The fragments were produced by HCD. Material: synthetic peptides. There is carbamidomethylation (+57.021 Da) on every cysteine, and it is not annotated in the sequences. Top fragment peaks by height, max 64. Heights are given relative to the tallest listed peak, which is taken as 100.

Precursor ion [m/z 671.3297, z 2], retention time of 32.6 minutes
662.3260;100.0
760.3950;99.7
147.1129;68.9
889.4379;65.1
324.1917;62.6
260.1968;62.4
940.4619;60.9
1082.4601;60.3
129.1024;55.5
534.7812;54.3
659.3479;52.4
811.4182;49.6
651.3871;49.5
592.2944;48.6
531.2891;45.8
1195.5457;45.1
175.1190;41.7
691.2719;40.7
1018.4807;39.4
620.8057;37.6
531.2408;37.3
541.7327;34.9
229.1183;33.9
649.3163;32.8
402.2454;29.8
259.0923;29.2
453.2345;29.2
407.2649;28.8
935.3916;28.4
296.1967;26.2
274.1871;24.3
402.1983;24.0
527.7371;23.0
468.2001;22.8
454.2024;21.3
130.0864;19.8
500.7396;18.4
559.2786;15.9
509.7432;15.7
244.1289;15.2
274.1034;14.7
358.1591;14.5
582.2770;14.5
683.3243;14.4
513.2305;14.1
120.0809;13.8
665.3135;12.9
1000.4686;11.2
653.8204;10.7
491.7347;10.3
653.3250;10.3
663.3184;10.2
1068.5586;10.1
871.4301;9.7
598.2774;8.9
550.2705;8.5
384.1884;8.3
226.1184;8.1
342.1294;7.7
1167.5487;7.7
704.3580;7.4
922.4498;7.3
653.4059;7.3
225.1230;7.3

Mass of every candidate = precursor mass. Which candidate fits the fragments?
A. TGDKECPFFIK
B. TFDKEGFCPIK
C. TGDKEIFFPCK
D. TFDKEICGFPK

A, sequence TGDKECPFFIK. Per candidate, the matched b and y ions number 20 for A, 7 for B, 12 for C and 4 for D.

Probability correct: 0.99
What each peak is: 147.1129 [y1]; 260.1968 [y2]; 407.2649 [y3]; 651.3871 [y5]; 811.4182 [y6]; 940.4619 [y7]; 1068.5586 [y8]; 534.7812 [y8++]; 592.2944 [y9++]; 620.8057 [y10++]; 274.1034 [b3]; 402.1983 [b4]; 531.2408 [b5]; 691.2719 [b6]; 935.3916 [b8]; 468.2001 [b8++]; 1082.4601 [b9]; 541.7327 [b9++]; 1195.5457 [b10]; 598.2774 [b10++]; 129.1024 [y1-H2O]; 130.0864 [y1-NH3]; 922.4498 [y7-H2O]; 384.1884 [b4-H2O]; 513.2305 [b5-H2O]; 1167.5487 [a10]; 662.3260 [p-H2O++]; 244.1289 [internal DK]; 120.0809 [F immonium]